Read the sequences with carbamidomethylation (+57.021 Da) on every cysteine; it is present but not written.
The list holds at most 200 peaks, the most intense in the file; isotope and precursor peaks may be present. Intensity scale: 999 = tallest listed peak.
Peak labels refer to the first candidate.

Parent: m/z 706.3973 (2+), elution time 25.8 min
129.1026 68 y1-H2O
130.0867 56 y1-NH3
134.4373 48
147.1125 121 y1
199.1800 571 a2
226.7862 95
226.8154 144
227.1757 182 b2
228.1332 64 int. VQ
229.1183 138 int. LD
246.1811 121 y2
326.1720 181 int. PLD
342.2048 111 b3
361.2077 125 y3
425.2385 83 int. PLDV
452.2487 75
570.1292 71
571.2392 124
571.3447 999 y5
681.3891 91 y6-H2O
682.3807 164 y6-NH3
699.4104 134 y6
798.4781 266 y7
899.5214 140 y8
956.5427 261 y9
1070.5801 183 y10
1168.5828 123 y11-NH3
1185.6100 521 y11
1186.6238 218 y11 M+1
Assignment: ILDNGTVQPLDVK
How sure: 99%
Mods: none; Molecular formula: C62H106N16O21; Intensity explained: 90%; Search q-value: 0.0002; Organism: Salmonella typhimurium; Observed mass: 1410.780 Da; Order not fixed by the main ion series: P9-L10

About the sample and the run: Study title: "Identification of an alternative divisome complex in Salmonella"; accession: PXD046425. The sample under study is from Salmonella enterica subsp. enterica serovar Typhimurium str. SL1344. Experimental condition: strain: SL1344; material: membrane protein pull-down; genotype: deletion of PBP3SAL; medium: LB pH 4.6; time: mid-exponential phase; extract: NP-40 solubilised membrane proteins. Proteins were cut into peptides with trypsin. Source instrument: Orbitrap Exploris 240.